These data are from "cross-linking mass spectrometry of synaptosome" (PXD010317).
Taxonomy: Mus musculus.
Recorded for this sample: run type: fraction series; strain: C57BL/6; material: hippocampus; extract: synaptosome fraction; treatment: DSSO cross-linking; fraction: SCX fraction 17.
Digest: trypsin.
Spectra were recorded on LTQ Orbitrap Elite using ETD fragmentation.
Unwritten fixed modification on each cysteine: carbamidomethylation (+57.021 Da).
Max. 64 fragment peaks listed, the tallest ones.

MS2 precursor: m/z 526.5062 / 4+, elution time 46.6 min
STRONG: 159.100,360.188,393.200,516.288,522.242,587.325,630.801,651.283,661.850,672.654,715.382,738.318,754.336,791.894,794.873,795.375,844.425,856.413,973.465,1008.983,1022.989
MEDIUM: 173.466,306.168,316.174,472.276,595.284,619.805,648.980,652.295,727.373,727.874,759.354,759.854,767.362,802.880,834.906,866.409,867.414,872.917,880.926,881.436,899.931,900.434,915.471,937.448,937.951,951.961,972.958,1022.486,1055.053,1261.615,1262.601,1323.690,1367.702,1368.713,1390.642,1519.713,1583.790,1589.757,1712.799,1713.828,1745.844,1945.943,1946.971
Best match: AAAERAQEAEPPKSEESFR
Confidence: 99%
Matched intensity: 70%; Cleavages seen: 16 of 18; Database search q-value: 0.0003
Fragment matches:
- z1, 159.100
- z2, 306.168
- c4, 360.188
- z3, 393.200
- c5, 516.288
- z4, 522.242
- c6, 587.325
- z10 2+, 595.284
- c12 2+, 619.805
- z11 2+, 630.801
- z17 3+, 648.980
- z5, 651.283
- z5+H, 652.295
- z18 3+, 672.654
- c7, 715.382
- c14 2+, 727.373
- c14 2+ isotope, 727.874
- z6, 738.318
- y6, 754.336
- z13 2+, 759.354
- z13 2+ isotope, 759.854
- c15 2+, 791.894
- z14 2+, 794.873
- z14 2+ isotope, 795.375
- c8, 844.425
- c16 2+, 856.413
- z7, 866.409
- z7+H, 867.414
- z15 2+, 872.917
- c17 2+, 899.931
- c17 2+ isotope, 900.434
- c9, 915.471
- z16 2+, 937.448
- z17 2+, 972.958
- c18 2+, 973.465
- z12+H, 1390.642
- z15+H, 1745.844